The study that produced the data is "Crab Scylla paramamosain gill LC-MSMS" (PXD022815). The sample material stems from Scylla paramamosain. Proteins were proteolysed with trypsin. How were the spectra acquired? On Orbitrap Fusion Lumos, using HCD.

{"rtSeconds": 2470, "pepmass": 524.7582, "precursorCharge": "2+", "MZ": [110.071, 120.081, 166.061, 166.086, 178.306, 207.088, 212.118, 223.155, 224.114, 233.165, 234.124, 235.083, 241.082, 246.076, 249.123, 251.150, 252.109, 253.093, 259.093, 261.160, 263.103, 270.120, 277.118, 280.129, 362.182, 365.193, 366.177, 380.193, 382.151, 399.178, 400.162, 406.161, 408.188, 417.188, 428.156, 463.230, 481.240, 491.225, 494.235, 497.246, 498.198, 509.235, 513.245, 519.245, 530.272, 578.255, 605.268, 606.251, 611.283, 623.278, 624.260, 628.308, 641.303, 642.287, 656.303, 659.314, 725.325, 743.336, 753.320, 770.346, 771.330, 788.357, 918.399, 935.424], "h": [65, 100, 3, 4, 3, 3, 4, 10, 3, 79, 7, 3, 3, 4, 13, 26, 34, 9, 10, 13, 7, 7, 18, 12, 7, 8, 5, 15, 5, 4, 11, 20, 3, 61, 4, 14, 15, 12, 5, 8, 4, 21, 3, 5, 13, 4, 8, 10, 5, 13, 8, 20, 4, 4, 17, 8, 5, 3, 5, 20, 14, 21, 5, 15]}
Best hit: IFEELHNF (firm)
PTMs: none; Chemical formula: C50H69N11O14; Mass error: -0.7 ppm; Share of listed intensity explained: 76%; Bond coverage: 7 of 7; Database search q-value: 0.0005; Protein match: Tyrosinase copper-binding domain-containing protein (O3P69_015327, A0AAW0T6A2); Protein positions: 656-663; Peptide ends: one end was not made by the enzyme; Order not fixed by the main ion series: none
Assigned peaks:
  110.071 H immonium
  120.081 F immonium
  166.086 y1+
  223.155 internal LH-CO
  224.114 internal HN-CO
  233.165 a2+
  241.082 internal EE-H2O
  249.123 internal FE-CO
  251.150 internal LH
  252.109 internal HN
  259.093 internal EE
  261.160 b2+
  263.103 y2-NH3+
  277.118 internal FE
  280.129 y2+
  362.182 internal ELH-H2O
  365.193 internal LHN
  380.193 internal ELH
  399.178 y3-H2O+
  400.162 y3-NH3+
  406.161 internal FEE
  417.188 y3+
  494.235 internal ELHN
  509.235 internal EELH
  513.245 y4-NH3+
  519.245 b4+
  530.272 y4+
  641.303 y5-H2O+
  642.287 y5-NH3+
  659.314 y5+
  770.346 y6-H2O+
  771.330 y6-NH3+
  788.357 y6+
  918.399 y7-NH3+
  935.424 y7+